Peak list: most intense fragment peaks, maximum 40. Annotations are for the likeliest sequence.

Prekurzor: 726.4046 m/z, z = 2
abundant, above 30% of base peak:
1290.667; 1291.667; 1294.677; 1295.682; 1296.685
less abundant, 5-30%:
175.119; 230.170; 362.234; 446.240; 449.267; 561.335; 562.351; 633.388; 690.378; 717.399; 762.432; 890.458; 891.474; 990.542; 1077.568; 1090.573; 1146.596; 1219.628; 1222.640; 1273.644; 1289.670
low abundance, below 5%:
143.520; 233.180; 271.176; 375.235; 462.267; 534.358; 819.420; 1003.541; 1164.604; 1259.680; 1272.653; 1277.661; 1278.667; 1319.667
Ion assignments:
891.474 b6
175.119 y1
717.399 prec-18^2+
561.335 y5
690.378 y6
890.458 y8
762.432 b5
562.351 b3
990.542 b7
633.388 b4
1146.596 b9-18
1090.573 y10
449.267 b2
1077.568 b8
362.234 b1
271.176 y2-17
462.267 y4
819.420 y7
1259.680 b10-18
1164.604 b9
534.358 a3
1003.541 y9
375.235 y3
Rank 1: [+304.2071]-GSIAEEVSSIR (99%)
Modified residues: a TMTpro tag on the N-terminus
Precursor mass error: -0.4 ppm
Explained intensity: 36%
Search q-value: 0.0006
Source protein: NFX1-type zinc finger-containing protein 1 (Znfx1, Q8R151)
Taxon: Mus musculus
Precursor neutral mass: 1450.795 Da
Residues whose order the peaks leave open: none

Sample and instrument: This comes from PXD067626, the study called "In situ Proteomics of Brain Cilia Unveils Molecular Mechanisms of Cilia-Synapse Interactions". The biological source of the sample is Mus musculus. Sample conditions: extract: streptavidin-enriched biotinylated proteins; fraction: fraction 3. The digesting enzyme was trypsin. Fragmentation method: HCD.